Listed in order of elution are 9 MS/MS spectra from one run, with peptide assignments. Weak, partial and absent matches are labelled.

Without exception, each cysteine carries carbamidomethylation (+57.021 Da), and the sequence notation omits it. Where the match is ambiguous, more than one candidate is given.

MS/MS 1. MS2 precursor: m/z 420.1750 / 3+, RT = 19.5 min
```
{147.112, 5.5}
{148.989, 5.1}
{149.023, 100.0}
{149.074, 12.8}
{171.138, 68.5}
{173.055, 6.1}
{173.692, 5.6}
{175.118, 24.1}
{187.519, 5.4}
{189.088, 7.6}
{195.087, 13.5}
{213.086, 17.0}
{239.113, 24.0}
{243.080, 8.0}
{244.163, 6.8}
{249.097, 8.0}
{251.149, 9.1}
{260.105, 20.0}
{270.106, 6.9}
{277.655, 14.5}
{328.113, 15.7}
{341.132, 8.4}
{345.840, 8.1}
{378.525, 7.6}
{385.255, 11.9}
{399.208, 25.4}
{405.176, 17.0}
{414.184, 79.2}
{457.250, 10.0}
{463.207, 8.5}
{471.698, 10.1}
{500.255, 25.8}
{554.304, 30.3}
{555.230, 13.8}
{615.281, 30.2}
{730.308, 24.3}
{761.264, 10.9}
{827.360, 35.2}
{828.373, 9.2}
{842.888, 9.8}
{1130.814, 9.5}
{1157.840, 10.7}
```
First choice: MQGDPDDTSHR
Chance of being right: 99%
Next best: none close
Modified residues: none | Molecular formula: C48H75N17O21S | Matched intensity: 47% | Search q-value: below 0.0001 | Protein match: E3 ubiquitin-protein ligase ZNF598 (ZNF598, Q86UK7) | Residues: 174-184 | Order taken from the database: M1-Q2, S9-H10
Peak identities:
ion	m/z
y1	175.118
y3	399.208
y4	500.255
y5	615.281
y6	730.308
y7	827.360
y7^2	414.184
y8^2	471.698
b2	260.105
y7-18^2	405.176
y10-18^2	555.230
b2-17	243.080
int. GD	173.055
int. TS	189.088
int. DP	213.086
int. GDP	270.106
int. DPD	328.113

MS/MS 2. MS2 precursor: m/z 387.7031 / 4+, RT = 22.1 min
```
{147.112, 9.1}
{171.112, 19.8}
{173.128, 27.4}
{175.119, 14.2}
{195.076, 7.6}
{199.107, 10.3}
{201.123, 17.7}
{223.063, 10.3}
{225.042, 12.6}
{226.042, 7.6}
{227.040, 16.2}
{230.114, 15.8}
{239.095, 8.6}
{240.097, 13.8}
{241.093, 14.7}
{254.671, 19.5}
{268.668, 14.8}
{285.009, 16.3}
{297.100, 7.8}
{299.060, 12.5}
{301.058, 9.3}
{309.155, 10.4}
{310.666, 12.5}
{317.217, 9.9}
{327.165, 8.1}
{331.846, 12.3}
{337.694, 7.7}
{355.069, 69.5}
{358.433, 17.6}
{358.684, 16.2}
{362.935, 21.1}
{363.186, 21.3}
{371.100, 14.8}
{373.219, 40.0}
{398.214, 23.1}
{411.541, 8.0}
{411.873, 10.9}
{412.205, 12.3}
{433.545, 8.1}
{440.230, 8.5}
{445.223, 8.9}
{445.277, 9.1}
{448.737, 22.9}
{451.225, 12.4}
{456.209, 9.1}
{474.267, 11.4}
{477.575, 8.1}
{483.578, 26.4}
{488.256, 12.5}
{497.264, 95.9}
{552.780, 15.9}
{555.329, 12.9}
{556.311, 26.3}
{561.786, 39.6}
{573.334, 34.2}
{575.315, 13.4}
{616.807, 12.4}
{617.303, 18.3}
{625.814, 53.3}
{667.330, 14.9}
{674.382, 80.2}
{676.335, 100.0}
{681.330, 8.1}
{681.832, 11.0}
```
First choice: VPTQEPTHREPTR
Chance of being right: 99%
Next best: none close
Modified residues: none | Molecular formula: C65H106N22O22 | Matched intensity: 49% | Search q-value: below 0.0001 | Protein match: KN motif and ankyrin repeat domain-containing protein 2 (KANK2, Q63ZY3) | Residues: 447-459 | Order taken from the database: H8-E10, P11-T12
Peak identities:
ion	m/z
y1	175.119
y3	373.219
y6^2	398.214
y7^2	448.737
y8^2	497.264
y8^3	331.846
y9^2	561.786
y10^2	625.814
y11^2	676.335
y11^3	451.225
y12^3	483.578
y12^4	362.935
y8-18^2	488.256
y9-18^2	552.780
y10-18^2	616.807
y10-17^2	617.303
y11-18^2	667.330
int. PT-28	171.112
int. PT	199.107
int. TQ	230.114
int. PTQ-18	309.155
int. PTQ	327.165
int. PTQE	456.209
y12^4 M+1	363.186

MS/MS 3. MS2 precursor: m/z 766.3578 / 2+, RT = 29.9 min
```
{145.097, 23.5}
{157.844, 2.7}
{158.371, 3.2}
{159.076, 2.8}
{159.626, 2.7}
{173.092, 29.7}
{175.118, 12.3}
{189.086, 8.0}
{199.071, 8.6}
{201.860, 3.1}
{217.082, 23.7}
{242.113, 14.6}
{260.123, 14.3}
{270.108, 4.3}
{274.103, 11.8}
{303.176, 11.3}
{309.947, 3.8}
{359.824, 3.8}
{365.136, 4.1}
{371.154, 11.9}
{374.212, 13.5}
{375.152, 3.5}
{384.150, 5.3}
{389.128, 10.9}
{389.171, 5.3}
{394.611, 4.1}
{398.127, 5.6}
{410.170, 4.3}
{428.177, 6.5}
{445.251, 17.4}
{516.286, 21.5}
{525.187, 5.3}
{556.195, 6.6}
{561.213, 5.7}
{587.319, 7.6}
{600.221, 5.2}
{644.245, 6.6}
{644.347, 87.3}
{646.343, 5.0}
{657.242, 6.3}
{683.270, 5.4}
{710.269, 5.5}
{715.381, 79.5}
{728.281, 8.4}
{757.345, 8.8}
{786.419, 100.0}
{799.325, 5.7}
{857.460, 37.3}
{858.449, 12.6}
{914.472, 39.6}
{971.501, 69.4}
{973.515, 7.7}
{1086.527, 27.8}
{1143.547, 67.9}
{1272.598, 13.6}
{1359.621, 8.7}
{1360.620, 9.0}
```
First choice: MWAEKEM[Oxidation]HNLAR
Chance of being right: 35%
Next best: none close
Peak identities:
ion	m/z
y1	175.118
y9	1143.547
b3	389.171
b3-18	371.154
precursor-18^2	757.345

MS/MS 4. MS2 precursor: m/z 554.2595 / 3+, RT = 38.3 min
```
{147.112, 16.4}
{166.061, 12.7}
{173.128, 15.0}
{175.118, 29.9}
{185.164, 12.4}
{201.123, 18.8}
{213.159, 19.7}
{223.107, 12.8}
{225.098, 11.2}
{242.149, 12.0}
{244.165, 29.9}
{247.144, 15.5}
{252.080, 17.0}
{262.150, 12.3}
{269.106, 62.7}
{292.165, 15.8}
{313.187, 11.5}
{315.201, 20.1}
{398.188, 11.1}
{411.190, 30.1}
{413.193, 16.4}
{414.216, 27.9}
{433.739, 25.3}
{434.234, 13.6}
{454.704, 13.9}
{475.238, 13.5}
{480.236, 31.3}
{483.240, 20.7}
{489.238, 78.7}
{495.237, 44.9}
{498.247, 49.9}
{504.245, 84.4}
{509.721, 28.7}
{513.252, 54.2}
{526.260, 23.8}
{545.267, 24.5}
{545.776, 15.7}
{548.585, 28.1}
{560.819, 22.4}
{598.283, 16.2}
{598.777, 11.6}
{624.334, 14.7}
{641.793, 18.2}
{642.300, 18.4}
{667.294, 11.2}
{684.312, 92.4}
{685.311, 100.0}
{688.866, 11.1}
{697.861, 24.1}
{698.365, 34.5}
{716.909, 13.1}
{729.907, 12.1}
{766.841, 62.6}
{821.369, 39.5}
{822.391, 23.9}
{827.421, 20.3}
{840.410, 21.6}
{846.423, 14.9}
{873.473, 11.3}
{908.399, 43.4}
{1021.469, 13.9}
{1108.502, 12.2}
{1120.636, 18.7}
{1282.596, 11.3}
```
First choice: KYSSSSLSHMGAYSR
Chance of being right: 90%
Next best: none close
Modified residues: none | Molecular formula: C70H109N21O24S | Matched intensity: 49% | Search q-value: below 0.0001 | Protein match: Pleckstrin homology-like domain family B member 2 (PHLDB2, Q86SQ0) | Residues: 240-254 | Order taken from the database: S5-L7, G11-Y13
Peak identities:
ion	m/z
y1	175.118
y2	262.150
y6	684.312
y7	821.369
y7^2	411.190
y8	908.399
y8^2	454.704
y11^2	598.283
y12	1282.596
y12^2	641.793
y13^2	685.311
y14^2	766.841
b2	292.165
b8	840.410
b9^2	489.238
b10	1108.502
y6-17	667.294
b8-18	822.391
b9-18^2	480.236
precursor-17^3	548.585
int. SL-28	173.128
int. SL	201.123
int. SH	225.098
int. HM	269.106
y12^2 M+1	642.300

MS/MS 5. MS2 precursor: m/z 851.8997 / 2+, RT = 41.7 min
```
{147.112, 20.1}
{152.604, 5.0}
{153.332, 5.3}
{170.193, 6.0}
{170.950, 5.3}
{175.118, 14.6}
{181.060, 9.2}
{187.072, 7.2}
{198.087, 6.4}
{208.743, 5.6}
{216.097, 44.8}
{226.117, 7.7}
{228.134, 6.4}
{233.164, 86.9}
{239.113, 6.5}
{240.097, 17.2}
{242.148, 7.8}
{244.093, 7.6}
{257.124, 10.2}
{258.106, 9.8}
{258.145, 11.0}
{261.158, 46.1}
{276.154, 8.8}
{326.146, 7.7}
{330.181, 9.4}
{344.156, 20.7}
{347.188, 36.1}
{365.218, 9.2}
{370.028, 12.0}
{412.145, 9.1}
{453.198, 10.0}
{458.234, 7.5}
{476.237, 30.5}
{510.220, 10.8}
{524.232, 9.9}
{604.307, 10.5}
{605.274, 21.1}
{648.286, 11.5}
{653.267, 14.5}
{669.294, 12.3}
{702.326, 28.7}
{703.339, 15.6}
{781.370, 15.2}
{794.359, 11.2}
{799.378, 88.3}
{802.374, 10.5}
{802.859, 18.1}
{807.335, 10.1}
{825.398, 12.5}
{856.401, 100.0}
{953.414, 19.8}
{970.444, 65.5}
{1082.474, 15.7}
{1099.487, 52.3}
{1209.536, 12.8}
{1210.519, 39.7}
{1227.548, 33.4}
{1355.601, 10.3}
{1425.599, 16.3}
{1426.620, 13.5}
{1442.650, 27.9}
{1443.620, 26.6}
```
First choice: LFSQQENGPPEEAEK
Chance of being right: 99%
Next best: none close
Modified residues: none | Molecular formula: C73H111N19O28 | Matched intensity: 77% | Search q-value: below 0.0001 | Protein match: Formin-2 (FMN2, Q9NZ56) | Residues: 546-560 | Order taken from the database: L1-F2
Peak identities:
ion	m/z
y1	147.112
y2	276.154
y3	347.188
y4	476.237
y5	605.274
y6	702.326
y7	799.378
y8	856.401
y9	970.444
y10	1099.487
y12	1355.601
y13	1442.650
b2	261.158
b5	604.307
b11	1227.548
y2-18	258.145
y7-18	781.370
y9-17	953.414
y12-18^2	669.294
y13-17	1425.599
b3-18	330.181
b4-18	458.234
b11-18	1209.536
b11-17	1210.519
a2	233.164
int. SQ-18	198.087
int. SQ	216.097
int. QE-18	240.097
int. EN	244.093
int. QQ	257.124
int. QE	258.106
int. SQQ-18	326.146
int. SQQ	344.156
int. PPEE	453.198
int. PPEEA	524.232

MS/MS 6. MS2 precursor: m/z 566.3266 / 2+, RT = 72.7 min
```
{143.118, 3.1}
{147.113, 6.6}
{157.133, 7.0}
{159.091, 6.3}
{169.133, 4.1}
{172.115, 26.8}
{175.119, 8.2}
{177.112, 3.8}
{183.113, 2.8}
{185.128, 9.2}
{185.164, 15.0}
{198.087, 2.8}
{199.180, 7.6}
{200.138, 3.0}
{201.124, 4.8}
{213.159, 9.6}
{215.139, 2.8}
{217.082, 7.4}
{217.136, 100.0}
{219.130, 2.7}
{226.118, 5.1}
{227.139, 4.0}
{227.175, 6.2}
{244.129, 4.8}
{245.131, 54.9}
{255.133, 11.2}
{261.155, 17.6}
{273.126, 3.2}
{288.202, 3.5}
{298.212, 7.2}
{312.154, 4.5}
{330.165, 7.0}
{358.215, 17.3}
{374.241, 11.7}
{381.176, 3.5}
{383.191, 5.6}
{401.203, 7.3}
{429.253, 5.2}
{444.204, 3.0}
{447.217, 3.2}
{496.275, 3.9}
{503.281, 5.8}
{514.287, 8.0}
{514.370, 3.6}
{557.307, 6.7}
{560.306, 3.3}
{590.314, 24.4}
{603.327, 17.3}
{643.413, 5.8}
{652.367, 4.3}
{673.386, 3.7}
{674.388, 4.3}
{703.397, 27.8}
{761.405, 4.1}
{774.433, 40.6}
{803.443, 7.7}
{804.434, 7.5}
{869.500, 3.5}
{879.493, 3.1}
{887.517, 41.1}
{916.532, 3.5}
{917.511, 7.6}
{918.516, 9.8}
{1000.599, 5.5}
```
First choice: MLLAISELNK
Chance of being right: 99%
Next best: none close
Modified residues: none | Molecular formula: C50H90N12O15S | Matched intensity: 66% | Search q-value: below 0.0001 | Protein match: Protein bicaudal C homolog 1 (BICC1, Q9H694) | Residues: 926-935 | Order taken from the database: none
Peak identities:
ion	m/z
y1	147.113
y2	261.155
y3	374.241
y4	503.281
y5	590.314
y6	703.397
y7	774.433
y8	887.517
y9	1000.599
b2	245.131
b3	358.215
b4	429.253
y2-17	244.129
y8-18	869.500
a2	217.136
int. LA-28	157.133
int. IS-18	183.113
int. LA	185.128
int. LL-28	199.180
int. IS	201.124
int. SE	217.082
int. LL	227.175
int. LLA	298.212
int. ISE-18	312.154
int. ISE	330.165
int. AISE	401.203
int. SELN	444.204

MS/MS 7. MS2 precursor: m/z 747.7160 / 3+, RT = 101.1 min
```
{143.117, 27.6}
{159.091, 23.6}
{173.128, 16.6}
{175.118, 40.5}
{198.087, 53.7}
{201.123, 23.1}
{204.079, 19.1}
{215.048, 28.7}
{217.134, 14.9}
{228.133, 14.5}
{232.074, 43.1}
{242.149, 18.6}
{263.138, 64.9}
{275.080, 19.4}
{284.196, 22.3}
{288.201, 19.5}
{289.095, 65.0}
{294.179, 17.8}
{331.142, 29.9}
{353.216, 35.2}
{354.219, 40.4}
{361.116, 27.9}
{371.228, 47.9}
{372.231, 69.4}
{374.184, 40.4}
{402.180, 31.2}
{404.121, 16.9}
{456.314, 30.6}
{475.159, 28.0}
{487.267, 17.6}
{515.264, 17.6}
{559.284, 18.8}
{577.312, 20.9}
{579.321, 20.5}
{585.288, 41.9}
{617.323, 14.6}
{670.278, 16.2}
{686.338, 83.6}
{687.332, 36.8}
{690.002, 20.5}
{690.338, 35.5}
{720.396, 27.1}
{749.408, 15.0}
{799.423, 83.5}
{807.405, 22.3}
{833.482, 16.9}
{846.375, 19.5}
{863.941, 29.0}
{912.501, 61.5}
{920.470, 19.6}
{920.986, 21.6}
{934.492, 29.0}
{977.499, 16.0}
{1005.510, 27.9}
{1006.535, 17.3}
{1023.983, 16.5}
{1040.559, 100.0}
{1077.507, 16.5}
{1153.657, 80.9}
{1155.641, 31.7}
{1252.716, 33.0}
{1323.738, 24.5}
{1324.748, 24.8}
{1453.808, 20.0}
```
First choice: ACGLLNCEAVLQLLTCHLR
Chance of being right: 99%
Next best: none close
Modified residues: only the fixed ones | Molecular formula: C94H161N29O28S3 | Matched intensity: 49% | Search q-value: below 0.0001 | Protein match: AP-4 complex accessory subunit Tepsin (TEPSIN, Q96N21) | Residues: 272-290 | Order taken from the database: A1-C2, N6-E8, C16-H17
Peak identities:
ion	m/z
y1	175.118
y2	288.201
y4	585.288
y5	686.338
y6	799.423
y7	912.501
y8	1040.559
y9	1153.657
y10	1252.716
y11	1323.738
y14^2	863.941
y15^2	920.470
b2	232.074
b3	289.095
b4	402.180
b5	515.264
a2	204.079
a4	374.184
a5	487.267
int. GLL	284.196
int. CGL	331.142
int. CEA	361.116
int. NCE	404.121
int. NCEA	475.159
y11 M+1	1324.748

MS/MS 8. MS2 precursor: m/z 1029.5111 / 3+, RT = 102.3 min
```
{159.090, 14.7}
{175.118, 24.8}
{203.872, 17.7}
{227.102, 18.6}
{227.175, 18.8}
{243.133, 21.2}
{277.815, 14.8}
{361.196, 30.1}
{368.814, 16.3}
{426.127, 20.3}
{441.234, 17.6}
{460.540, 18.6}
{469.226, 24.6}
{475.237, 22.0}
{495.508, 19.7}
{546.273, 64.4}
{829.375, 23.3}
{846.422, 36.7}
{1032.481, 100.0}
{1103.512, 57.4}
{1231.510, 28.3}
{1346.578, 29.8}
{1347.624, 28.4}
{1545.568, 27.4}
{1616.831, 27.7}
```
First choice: LITWYNPLSAPELELDQAGENSVANWR
Chance of being right: 90%
Next best: none close
Modified residues: none | Molecular formula: C139H208N36O44 | Matched intensity: 67% | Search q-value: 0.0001 | Protein match: Phosphatidylinositol 4-kinase alpha (PI4KA, P42356) | Residues: 1503-1529 | Order taken from the database: T3-L15, D16-Q17, G19-E20, N21-V23
Peak identities:
ion	m/z
y1	175.118
y2	361.196
y3	475.237
y4	546.273
y7	846.422
y9	1032.481
y10	1103.512
y12	1346.578
b2	227.175
y7-17	829.375
int. PE	227.102
int. EL	243.133
int. PELE	469.226
immonium W	159.090

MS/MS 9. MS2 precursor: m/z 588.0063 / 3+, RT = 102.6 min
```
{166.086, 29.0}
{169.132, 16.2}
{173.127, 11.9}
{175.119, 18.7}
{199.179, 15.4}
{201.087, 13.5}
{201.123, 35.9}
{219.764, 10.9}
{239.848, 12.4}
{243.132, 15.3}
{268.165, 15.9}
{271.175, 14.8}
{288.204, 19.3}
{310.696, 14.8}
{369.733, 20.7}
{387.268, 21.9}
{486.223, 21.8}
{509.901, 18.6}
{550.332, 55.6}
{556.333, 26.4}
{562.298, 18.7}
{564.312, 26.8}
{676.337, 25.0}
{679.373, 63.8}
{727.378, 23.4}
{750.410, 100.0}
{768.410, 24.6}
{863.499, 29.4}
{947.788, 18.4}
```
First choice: VTLIETELLAEYVIR
Chance of being right: 99%
Next best: none close
Modified residues: none | Molecular formula: C81H136N18O25 | Matched intensity: 61% | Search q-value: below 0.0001 | Protein match: Receptor-type tyrosine-protein phosphatase mu (PTPRM, P28827) | Residues: 1024-1038 | Order taken from the database: V1-T2, L3-E5, T6-L8
Peak identities:
ion	m/z
y1	175.119
y2	288.204
y3	387.268
y4	550.332
y5	679.373
y6	750.410
y7	863.499
b2	201.123
b5	556.333
y2-17	271.175
b7-18	768.410
a2	173.127
int. AE	201.087
int. IE	243.132

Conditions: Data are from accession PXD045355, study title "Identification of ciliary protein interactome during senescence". The specimen is from Homo sapiens. Recorded for this sample: strain: RPTEC/TERT1; material: renal proximal tubular epithelial cells; genotype: APEX2 only; extract: streptavidin enrichment of biotinylated proteins. The protease used was trypsin. The data come from Q Exactive.